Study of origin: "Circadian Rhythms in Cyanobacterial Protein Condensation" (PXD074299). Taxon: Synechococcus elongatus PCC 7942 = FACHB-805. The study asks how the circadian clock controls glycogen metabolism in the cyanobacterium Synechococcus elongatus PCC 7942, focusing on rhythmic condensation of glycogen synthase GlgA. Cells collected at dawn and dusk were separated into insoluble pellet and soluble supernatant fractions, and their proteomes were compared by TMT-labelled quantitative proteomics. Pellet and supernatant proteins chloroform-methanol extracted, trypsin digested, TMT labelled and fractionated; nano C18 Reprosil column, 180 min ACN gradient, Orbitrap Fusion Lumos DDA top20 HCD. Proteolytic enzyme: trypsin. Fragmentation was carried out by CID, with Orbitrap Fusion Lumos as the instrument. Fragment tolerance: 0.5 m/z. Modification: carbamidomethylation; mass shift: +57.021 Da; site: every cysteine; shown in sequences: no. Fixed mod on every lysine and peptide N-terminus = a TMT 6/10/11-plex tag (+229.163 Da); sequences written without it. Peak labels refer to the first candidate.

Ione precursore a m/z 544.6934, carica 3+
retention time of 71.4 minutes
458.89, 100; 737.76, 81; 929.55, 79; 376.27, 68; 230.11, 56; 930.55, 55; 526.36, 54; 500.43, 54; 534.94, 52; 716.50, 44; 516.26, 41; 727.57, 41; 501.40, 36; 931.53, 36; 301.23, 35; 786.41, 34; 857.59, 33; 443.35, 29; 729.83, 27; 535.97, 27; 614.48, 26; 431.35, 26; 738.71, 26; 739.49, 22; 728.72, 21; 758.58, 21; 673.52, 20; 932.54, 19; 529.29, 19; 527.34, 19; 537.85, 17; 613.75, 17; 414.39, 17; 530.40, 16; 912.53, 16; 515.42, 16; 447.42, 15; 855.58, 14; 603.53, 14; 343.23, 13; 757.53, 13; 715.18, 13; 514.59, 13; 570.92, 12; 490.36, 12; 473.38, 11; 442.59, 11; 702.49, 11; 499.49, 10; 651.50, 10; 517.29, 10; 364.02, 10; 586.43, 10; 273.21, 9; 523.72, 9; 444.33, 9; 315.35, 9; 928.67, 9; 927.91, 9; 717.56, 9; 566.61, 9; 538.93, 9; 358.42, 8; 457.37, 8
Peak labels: 376.27: y1, 490.36: y2, 603.53: y3, 716.50: y4, 651.50: y7++, 458.89: b4++, 515.42: b5++, 717.56: y4 13C
Matches:
#1 TLKDIINK, strong, 90%
Modified residues: only the fixed ones; Matched intensity: 17%; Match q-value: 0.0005; Protein match: Isoleucine--tRNA ligase (ileS, Q5N1G1); Position in protein: 75-82; Observed mass: 1631.058 Da